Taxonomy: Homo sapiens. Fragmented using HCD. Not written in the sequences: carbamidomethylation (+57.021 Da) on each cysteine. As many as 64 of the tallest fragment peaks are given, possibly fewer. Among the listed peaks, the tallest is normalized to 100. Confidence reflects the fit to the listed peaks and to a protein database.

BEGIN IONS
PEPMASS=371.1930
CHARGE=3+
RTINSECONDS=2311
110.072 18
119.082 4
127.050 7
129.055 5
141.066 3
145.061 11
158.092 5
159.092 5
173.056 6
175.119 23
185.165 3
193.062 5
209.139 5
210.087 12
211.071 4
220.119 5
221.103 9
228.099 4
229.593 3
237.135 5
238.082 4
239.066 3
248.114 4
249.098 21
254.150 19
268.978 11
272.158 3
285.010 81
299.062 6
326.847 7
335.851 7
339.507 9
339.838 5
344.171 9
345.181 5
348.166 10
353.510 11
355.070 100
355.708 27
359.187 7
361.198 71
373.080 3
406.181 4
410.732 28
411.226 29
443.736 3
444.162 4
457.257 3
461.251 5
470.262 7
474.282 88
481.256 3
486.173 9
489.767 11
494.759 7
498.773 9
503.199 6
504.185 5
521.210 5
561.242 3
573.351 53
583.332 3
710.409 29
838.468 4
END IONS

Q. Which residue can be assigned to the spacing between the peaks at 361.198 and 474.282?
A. Gap: 113.084 | Match: leucine or isoleucine (L/I) | Residue mass: 113.084

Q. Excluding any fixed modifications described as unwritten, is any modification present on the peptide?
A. The answer is no.

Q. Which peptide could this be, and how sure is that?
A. DGTQHVLWR (99%)

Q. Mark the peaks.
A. imm(H) at 110.072 | a2 at 145.061 | y1-NH3 at 158.092 | imm(W) at 159.092 | b2 at 173.056 | y1 at 175.119 | int. HV-CO at 209.139 | int. HV at 237.135 | y2-NH3 at 344.171 | y5++ at 355.708 | y2 at 361.198 | y6-NH3++ at 411.226 | y3-NH3 at 457.257 | y7-H2O++ at 461.251 | y7++ at 470.262 | y3 at 474.282 | y8-H2O++ at 489.767 | y8++ at 498.773 | b5-H2O at 521.210 | y4 at 573.351 | y5 at 710.409 | y6 at 838.468

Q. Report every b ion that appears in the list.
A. b2.

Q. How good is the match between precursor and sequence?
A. By calculation the m/z is 371.1930, which means an error of +0.1 ppm.

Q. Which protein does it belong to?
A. Platelet-activating factor acetylhydrolase IB subunit alpha1 (PAFAH1B3, Q15102), residues 75 to 83.

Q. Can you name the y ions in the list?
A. y1, y2, y3, y4, y5, y6, y7 and y8.